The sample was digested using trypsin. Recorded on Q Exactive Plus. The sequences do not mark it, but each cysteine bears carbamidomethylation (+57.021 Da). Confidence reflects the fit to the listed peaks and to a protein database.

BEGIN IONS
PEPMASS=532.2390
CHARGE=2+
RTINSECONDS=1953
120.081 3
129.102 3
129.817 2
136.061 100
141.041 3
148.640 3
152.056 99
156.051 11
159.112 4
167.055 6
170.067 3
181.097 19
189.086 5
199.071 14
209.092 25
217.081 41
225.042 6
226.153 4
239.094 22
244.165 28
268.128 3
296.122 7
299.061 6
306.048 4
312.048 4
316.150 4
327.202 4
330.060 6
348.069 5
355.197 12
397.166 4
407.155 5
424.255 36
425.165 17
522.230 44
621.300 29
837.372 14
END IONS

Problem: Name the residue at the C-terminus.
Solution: Lysine (K).

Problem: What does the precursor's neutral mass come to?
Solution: By the relation M = (m/z − 1.00728) × 2, M is 1062.463 Da.

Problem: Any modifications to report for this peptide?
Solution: Yes, phosphorylation on T7.

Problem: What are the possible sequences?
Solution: EPSEVPT[Phospho]PK
Confidence: 0.99
Not ruled out: none

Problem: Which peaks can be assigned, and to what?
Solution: 129.10 -> y1-18, 209.09 -> b2-18, 226.15 -> y2-18, 244.17 -> y2, 296.12 -> b3-18, 316.15 -> int(SEV), 327.20 -> y3-98, 424.26 -> y4-98, 425.17 -> b4-18, 522.23 -> y4, 621.30 -> y5, 837.37 -> y7

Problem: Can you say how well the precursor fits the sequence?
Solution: The mass error is 0.0 ppm, as the calculated m/z is 532.2390.